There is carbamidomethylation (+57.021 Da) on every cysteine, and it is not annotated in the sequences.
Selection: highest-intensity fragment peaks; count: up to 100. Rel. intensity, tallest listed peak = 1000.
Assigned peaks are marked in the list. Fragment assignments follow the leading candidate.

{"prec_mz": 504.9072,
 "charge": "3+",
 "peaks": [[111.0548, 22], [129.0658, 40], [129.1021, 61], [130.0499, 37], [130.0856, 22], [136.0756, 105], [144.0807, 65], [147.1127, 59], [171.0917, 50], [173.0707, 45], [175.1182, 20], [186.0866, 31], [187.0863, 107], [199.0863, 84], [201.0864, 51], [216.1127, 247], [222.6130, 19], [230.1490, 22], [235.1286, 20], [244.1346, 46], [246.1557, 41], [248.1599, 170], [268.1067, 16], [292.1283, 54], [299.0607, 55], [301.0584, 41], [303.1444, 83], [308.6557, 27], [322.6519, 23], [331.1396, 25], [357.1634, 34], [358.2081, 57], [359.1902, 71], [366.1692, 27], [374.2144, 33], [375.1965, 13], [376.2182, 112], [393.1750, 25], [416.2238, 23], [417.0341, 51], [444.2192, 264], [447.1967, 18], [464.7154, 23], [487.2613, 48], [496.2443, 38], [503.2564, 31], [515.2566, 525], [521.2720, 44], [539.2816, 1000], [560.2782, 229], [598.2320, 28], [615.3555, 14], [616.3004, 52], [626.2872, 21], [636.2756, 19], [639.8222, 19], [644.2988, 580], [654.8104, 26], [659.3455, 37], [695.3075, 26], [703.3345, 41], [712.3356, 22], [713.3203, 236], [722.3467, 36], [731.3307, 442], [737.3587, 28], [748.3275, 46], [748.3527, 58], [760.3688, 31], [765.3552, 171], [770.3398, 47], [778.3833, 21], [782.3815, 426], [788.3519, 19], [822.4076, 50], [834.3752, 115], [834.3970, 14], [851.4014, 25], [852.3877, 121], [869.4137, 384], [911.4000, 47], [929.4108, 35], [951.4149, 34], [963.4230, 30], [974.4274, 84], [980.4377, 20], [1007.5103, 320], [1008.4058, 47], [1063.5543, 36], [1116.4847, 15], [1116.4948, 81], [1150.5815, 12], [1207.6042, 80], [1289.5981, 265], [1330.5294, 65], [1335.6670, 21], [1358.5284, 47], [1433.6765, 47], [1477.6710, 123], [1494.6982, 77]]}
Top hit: no peptide assigned

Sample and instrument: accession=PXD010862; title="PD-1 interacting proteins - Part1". The sample was prepared from Mus musculus. The study identifies proteins interacting with the coinhibitory receptor PD-1 in primary mouse CD4+ effector T cells by affinity purification of endogenously Twin-Strep-tagged PD-1 followed by mass spectrometry. Cells from PD-1-OST knock-in mice and from wild-type control mice were left unstimulated or treated with pervanadate for 2, 5 or 15 min, in three independent biological replicates. Sample details: material: CD4+ effector T cells; extract: Strep-Tactin affinity purification of PD-1 complexes. Proteins were cut into peptides with trypsin. For these measurements the instrument was Orbitrap Fusion Lumos. Charge deconvolution was applied to those fragments whose charge was readable.